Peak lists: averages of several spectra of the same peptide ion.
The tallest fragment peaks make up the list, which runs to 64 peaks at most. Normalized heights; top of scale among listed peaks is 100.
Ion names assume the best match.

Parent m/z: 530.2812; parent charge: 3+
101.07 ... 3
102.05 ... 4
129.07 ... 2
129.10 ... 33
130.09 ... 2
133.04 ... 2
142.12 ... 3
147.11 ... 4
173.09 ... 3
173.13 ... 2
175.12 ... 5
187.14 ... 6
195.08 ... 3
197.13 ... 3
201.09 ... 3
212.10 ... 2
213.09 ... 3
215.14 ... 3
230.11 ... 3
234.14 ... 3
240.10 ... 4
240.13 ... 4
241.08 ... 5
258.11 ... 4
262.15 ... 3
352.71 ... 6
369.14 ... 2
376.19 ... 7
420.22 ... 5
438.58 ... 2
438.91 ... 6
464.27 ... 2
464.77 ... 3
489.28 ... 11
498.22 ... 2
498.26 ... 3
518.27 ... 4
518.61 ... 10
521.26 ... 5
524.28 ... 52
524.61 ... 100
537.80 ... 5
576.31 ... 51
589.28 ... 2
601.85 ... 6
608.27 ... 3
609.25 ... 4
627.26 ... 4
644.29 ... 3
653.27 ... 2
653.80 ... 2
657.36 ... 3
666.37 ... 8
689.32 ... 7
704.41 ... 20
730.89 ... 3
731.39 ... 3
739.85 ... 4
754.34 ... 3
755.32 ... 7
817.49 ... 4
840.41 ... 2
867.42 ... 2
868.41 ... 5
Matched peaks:
| m/z | ion |
|---|---|
| 175.12 | y1 +R |
| 262.15 | y2 +S |
| 376.19 | y3 +N |
| 489.28 | y4 +L |
| 576.31 | y5 +S |
| 704.41 | y6 +K |
| 352.71 | y6^2+ |
| 817.49 | y7 +I |
| 537.80 | y9^2+ +EQ |
| 601.85 | y10^2+ +K |
| 666.37 | y11^2+ +E |
| 730.89 | y12^2+ +E |
| 258.11 | b2 +QE |
| 644.29 | b5 +EKE |
| 464.27 | y8-H2O^2+ |
| 464.77 | y8-NH3^2+ |
| 657.36 | y11-H2O^2+ |
| 240.10 | b2-H2O |
| 241.08 | b2-NH3 |
| 369.14 | b3-H2O |
| 498.22 | b4-NH3 |
| 627.26 | b5-NH3 |
| 754.34 | b6-H2O |
| 755.32 | b6-NH3 |
| 867.42 | b7-H2O |
| 868.41 | b7-NH3 |
| 498.26 | b8-H2O^2+ |
| 101.07 | a1 |
| 230.11 | a2 |
| 524.28 | precursor-H2O^3+ |
| 524.61 | precursor-NH3^3+ |
| 102.05 | imm(E) |
| 731.39 | y12^2+ isotope |
Sequences that fit:
* QEEKEQIKSLNSR 0.99
Modifications: none
Calculated mass: 1587.8216 Da
Intensity explained: 72%
Backbone bonds with an ion: 12 of 12
Order taken from the database: none

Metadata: Source species: Homo sapiens. The fragmentation method was HCD.